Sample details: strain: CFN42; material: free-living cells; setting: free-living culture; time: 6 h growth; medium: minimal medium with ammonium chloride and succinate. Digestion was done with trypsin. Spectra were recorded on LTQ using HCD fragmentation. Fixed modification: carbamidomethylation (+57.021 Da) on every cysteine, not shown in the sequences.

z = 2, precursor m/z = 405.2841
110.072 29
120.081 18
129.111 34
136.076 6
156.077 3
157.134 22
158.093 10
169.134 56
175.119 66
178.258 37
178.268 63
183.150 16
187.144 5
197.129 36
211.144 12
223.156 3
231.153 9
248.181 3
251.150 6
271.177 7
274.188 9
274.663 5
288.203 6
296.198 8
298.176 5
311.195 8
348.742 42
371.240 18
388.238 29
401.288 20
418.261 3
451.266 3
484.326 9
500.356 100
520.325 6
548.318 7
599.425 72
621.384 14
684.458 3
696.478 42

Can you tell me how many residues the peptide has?
It has 7 residues.

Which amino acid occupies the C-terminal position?
The residue is arginine (R).

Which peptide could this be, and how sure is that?
LPVVILR
Certainty: almost certain, 99%

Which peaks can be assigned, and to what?
158.093,y1-NH3
169.134,int. PV-CO
175.119,y1
183.150,a2
197.129,int. PV
211.144,b2
271.177,y2-NH3
288.203,y2
296.198,int. PVV
348.742,y6(2+)
401.288,y3
500.356,y4
599.425,y5
696.478,y6

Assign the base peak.
What appears at m/z 500.356 is y4, namely the last 4 residues (VILR), charge 1+.

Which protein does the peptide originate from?
UDP-glucose 4-epimerase protein (RHE_CH03492, Q2K4I8), residues 158 to 164.

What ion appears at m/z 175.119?
m/z 175.119 is identified as y1, representing the last residue (R), charge 1+.

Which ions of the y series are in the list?
y1, y2, y3, y4, y5 and y6.